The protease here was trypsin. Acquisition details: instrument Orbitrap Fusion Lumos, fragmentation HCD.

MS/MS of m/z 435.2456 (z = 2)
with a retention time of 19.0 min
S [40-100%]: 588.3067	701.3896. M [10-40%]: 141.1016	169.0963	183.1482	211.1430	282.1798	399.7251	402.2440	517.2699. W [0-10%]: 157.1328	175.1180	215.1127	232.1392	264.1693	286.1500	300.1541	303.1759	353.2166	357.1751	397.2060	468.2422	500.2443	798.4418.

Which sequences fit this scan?
APIADVAGR (confidence 99%)

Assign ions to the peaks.
588.3067 y6+ | 701.3896 y7+ | 169.0963 b2+ | 183.1482 int(PI-CO) | 399.7251 y8++ | 141.1016 a2+ | 402.2440 y4+ | 517.2699 y5+ | 211.1430 int(PI) | 282.1798 b3+ | 303.1759 y3+ | 353.2166 b4+ | 175.1180 y1+ | 397.2060 int(PIAD) | 798.4418 y8+ | 232.1392 y2+ | 264.1693 b3-H2O+ | 286.1500 y3-NH3+ | 357.1751 int(ADVA) | 215.1127 y2-NH3+ | 300.1541 int(IAD) | 468.2422 b5+ | 500.2443 y5-NH3+

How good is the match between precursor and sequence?
Theory gives m/z 435.2456; the error is then 0.0 ppm.

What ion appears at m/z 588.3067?
Ion: y6+. m/z: 588.3067. Corresponds to the last 6 residues (ADVAGR), charge 1+.

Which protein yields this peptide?
DNA-directed RNA polymerase subunit beta' (rpoC, A0QS66), residues 1045 to 1053.

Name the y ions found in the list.
y1, y2, y3, y4, y5, y6, y7 and y8.